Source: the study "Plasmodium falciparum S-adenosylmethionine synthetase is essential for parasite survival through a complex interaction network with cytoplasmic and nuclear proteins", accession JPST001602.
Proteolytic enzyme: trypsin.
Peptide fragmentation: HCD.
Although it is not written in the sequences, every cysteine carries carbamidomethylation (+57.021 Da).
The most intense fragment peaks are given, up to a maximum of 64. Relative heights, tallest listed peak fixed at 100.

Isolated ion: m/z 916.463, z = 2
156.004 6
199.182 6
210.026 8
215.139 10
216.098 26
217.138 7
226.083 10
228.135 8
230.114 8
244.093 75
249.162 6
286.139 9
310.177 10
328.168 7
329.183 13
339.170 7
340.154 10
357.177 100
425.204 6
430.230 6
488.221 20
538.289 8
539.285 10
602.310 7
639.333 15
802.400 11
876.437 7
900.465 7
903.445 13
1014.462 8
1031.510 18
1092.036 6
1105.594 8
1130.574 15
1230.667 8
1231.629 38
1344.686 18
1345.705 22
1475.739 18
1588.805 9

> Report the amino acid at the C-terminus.
Lysine (K).

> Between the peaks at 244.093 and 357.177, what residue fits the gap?
The spacing comes out at 113.084. That corresponds to leucine or isoleucine (L/I), residue mass 113.084.

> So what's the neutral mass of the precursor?
It is 1830.911 Da, since (m/z − 1.00728) × 2 gives that value.

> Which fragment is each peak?
310.177 [y(2) +YK], 425.204 [y(3) +D], 538.289 [y(4) +L], 639.333 [y(5) +T], 802.400 [y(6) +Y], 903.445 [y(7) +T], 1031.510 [y(8) +Q], 1130.574 [y(9) +V], 1231.629 [y(10) +T], 1475.739 [y(12) +MI], 244.093 [b(2) +NE], 357.177 [b(3) +L], 488.221 [b(4) +M], 226.083 [b(2)-H2O], 339.170 [b(3)-H2O], 340.154 [b(3)-NH3], 216.098 [a(2)], 329.183 [a(3)], 215.139 [internal-IT], 228.135 [internal-VQ], 230.114 [internal-QT], 430.230 [internal-TVQT]

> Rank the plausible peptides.
NELMITVQTYTLDYK - secure

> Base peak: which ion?
m/z 357.177, ion b(3), the first 3 residues (NEL), charge 1+.

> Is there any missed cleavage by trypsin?
Zero.

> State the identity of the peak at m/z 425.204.
The ion at m/z 425.204 is y(3), corresponding to the last 3 residues (DYK), charge 1+.

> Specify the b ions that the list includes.
b2, b3 and b4.